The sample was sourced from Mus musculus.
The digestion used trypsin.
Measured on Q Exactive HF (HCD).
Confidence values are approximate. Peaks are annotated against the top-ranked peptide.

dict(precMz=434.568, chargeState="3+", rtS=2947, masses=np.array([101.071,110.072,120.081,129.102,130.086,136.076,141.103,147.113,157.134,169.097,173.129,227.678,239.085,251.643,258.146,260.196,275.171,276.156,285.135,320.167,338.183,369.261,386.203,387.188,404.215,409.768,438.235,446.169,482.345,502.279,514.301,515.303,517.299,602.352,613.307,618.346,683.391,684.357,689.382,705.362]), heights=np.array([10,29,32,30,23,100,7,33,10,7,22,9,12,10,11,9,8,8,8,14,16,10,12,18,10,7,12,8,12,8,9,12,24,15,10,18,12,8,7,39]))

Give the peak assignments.
ion	m/z
y1	147.113
y2	276.156
y3	404.215
y4	517.299
y5	618.346
y6	689.382
b3	338.183
b5	613.307
y1-H2O	129.102
y1-NH3	130.086
y2-H2O	258.146
y3-H2O	386.203
y3-NH3	387.188
a2	173.129
int. HF	285.135
Imm-Q	101.071
Imm-H	110.072
Imm-F	120.081

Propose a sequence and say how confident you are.
SLHFQATLQEK
Confidence in the match: 99%
Runners-up: none in contention

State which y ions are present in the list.
y1, y2, y3, y4, y5 and y6.

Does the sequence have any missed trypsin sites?
Missed sites: 0.

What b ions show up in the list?
b3 and b5.